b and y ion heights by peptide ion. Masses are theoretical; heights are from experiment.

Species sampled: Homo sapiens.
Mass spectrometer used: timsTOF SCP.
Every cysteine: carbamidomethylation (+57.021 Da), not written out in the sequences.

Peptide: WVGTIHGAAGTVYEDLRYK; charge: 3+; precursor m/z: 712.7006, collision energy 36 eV
493.751 75 y7²⁺
575.804 26 b12²⁺
579.361 100 y4
693.357 83 y12²⁺
694.367 81 b6
694.388 47 y5
721.867 60 y13²⁺
790.397 73 y14²⁺
823.431 49 y6
846.939 95 y15²⁺
897.463 88 y16²⁺
925.973 94 y17²⁺
986.494 36 y7
1186.610 9 y9

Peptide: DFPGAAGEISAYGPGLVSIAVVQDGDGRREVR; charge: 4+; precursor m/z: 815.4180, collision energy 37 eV
263.103 46 b2
274.187 46 y2
280.169 47 y4²⁺
360.155 47 b3
386.730 50 y6²⁺
417.177 44 b4
488.214 27 b5
530.268 63 y9²⁺
559.251 44 b6
594.297 19 y10²⁺
616.273 35 b7
643.832 52 y11²⁺
728.884 46 y13²⁺
745.315 41 b8
828.942 73 y15²⁺
858.399 46 b9
878.477 44 y16²⁺
944.502 34 y8
945.431 26 b10
963.529 27 y18²⁺
1012.056 100 y19²⁺
1040.567 38 y20²⁺
1179.532 47 b12
1187.588 38 y10

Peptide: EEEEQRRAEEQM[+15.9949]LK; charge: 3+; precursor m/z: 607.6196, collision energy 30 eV
259.092 58 b2
407.232 29 y3
479.223 66 b7²⁺
510.761 42 y8²⁺
514.741 42 b8²⁺
517.178 29 b4
579.263 46 b9²⁺
643.784 43 b10²⁺
652.841 82 y10²⁺
664.333 32 y5
707.813 59 b11²⁺
717.362 70 y11²⁺
781.331 52 b12²⁺
781.883 39 y12²⁺
801.337 35 b6
837.873 100 b13²⁺

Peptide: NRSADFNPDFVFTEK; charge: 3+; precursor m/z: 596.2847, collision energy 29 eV
271.151 15 b2
276.155 6 y2
358.183 13 b3
377.203 14 y3
403.183 12 b7²⁺
429.220 9 b4
451.709 17 b8²⁺
491.748 75 y8²⁺
509.223 18 b9²⁺
524.271 32 y4
544.247 100 b5
548.769 12 y9²⁺
622.303 13 y10²⁺
623.340 21 y5
691.316 74 b6
770.408 46 y6
805.359 59 b7
885.435 19 y7
982.488 31 y8
1017.438 9 b9

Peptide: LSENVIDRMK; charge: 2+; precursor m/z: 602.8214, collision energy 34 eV
330.166 38 b3
434.254 100 y3
444.209 62 b4
543.277 42 b5
549.281 34 y4
662.365 89 y5
761.434 93 y6
771.388 12 b7
875.477 35 y7
927.489 26 b8
1004.519 52 y8
1091.551 24 y9

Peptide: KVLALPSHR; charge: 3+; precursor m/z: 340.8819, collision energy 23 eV
341.255 74 b3
399.210 87 y3
496.263 61 y4
609.347 84 y5
680.384 100 y6